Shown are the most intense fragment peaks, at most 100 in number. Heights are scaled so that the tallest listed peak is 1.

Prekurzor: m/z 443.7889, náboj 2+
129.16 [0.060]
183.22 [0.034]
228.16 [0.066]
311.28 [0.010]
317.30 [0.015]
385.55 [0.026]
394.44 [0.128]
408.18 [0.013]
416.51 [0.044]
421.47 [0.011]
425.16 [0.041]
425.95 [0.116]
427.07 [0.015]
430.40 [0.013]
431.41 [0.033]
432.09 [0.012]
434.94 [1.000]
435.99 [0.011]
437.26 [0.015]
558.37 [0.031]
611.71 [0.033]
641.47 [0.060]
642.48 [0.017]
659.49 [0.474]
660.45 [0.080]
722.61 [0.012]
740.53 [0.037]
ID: VKTQLGIK (prob. 99%)
PTMs: none
Molecular formula: C40H75N11O11
Mass error: -1.7 ppm
Explained intensity: 81%
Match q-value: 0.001
Source protein: Membrane protein (BatF92_02180, A0A0P0F000)
Position in protein: 164-171
Observed mass: 885.563 Da
Assigned peaks: y3 = 317.30 | y5 = 558.37 | y6 = 659.49 | y7++ = 394.44 | b2 = 228.16 | b7 = 740.53 | y1-H2O = 129.16 | y6-H2O = 641.47 | b3-H2O = 311.28 | parent-H2O++ = 434.94 | y6 isotope = 660.45

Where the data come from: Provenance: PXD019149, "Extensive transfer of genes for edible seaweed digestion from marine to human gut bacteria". This sample is of Bacteroides thetaiotaomicron origin. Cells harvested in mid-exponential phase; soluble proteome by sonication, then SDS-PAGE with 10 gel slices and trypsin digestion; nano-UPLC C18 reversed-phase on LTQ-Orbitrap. Sample conditions: strain: 3731. Proteins were cut into peptides with trypsin. Analysis was carried out on LTQ Orbitrap Classic. Fragment m/z values are accurate only to about 0.5.